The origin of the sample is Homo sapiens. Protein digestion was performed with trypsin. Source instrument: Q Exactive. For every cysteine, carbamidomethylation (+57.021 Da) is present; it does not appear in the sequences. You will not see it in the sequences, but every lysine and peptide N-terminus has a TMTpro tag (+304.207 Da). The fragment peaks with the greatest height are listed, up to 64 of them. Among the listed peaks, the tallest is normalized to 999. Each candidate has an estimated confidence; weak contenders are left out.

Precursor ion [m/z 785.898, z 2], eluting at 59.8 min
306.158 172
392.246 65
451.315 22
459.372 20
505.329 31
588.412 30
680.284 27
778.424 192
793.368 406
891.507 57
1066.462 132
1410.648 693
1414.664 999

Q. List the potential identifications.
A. SLGTDLMNEMR [near certain, 99%]

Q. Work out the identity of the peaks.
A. 306.158 y2, 392.246 b1, 505.329 b2, 680.284 y5, 778.424 b5, 793.368 y6, 891.507 b6, 1066.462 y9